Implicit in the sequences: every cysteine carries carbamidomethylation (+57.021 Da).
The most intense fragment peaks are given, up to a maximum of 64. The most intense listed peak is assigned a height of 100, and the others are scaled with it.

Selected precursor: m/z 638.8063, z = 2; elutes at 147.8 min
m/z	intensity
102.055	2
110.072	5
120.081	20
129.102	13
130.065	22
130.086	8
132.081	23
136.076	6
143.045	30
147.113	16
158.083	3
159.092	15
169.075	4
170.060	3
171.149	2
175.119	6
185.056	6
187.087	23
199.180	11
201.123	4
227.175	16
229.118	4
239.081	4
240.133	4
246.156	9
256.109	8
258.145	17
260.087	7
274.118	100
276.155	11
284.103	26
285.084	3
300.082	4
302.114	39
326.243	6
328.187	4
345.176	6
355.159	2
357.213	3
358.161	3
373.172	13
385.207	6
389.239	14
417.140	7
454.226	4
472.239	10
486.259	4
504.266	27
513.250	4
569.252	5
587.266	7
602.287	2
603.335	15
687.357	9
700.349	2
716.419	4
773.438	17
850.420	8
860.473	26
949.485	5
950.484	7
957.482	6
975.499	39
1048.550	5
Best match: DWDSGLVDIEK
Confidence: 0.99
Close rivals: none in contention
Modified residues: none
Share of listed intensity explained: 60%
Bond coverage: 9 of 10
Protein match: Synaptopodin-2 (SYNPO2, Q9UMS6)
Position in protein: 463-473
Protein's organism: Homo sapiens
Observed mass: 1275.598 Da
Annotation: [(102.06, "Imm-E"), (129.10, "y1-H2O"), (130.09, "y1-NH3"), (147.11, "y1"), (159.09, "Imm-W"), (201.12, "int DI-CO"), (229.12, "int DI"), (258.15, "y2-H2O"), (260.09, "int DSG"), (274.12, "a2"), (276.16, "y2"), (284.10, "b2-H2O"), (302.11, "b2"), (328.19, "int LVD"), (357.21, "int SGLV"), (358.16, "int DIE"), (373.17, "int DSGL"), (385.21, "int GLVD"), (389.24, "y3"), (417.14, "b3"), (486.26, "y4-H2O"), (504.27, "y4"), (603.34, "y5"), (716.42, "y6"), (773.44, "y7"), (860.47, "y8"), (957.48, "y9-H2O"), (975.50, "y9")]

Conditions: Sample organism: Homo sapiens. How were the ions fragmented? By HCD.